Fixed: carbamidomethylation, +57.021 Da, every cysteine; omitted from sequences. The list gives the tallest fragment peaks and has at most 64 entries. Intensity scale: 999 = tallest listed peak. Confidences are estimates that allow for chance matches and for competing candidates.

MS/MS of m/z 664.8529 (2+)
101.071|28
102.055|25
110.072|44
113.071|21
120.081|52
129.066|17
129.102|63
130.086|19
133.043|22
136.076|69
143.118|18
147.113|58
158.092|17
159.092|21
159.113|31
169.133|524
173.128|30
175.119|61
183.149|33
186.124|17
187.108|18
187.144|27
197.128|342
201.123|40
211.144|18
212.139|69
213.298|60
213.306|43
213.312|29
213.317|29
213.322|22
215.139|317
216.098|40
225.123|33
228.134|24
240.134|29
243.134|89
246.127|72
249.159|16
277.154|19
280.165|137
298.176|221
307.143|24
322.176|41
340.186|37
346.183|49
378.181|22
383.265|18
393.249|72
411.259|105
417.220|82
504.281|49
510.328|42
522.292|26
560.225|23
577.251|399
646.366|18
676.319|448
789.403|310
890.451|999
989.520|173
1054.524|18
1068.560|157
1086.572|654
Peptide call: ELPVTLVCAGNR (99%)
Precursor error: -0.4 ppm; Intensity explained: 83%; Cleavages seen: 9 of 11; Order taken from the database: E1-L2, G10-N11
Ion assignments:
internal-AG-28	101.071
a1	102.055
internal-AG	129.066
immonium C(cam)	133.043
y1-17	158.092
internal-PV-28	169.133
internal-VT-28	173.128
y1	175.119
internal-LP-28	183.149
internal-PV	197.128
internal-VT	201.123
internal-LP	211.144
a2	215.139
b2-18	225.123
b2	243.134
internal-PVT-18	280.165
internal-PVT	298.176
b3-18	322.176
b3	340.186
y3	346.183
internal-LPVT	411.259
y4	417.220
internal-PVTLV	510.328
b5-18	522.292
y5-17	560.225
y5	577.251
y6	676.319
y7	789.403
y8	890.451
y9	989.520
y10-18	1068.560
y10	1086.572

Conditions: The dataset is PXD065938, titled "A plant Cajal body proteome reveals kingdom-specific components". Organism: Nicotiana benthamiana. Formaldehyde-fixed leaves; FANS then FAPS of CoilinA-GFP particles, ultracentrifugation; or TurboID biotin labelling with streptavidin enrichment. SDS-PAGE in-gel digestion, C18 StageTips; nanoLC-MS/MS on Exploris 480 (top20 HCD) or Q Exactive HF (top7). Recorded for this sample: material: leaf; extract: streptavidin-enriched biotinylated proteins; treatment: biotin labelling; method: Q Exactive HF, top7; pooled peak list. Protease used: trypsin. Multiply charged fragments may be listed at their singly charged m/z, since the data were charge-deconvoluted.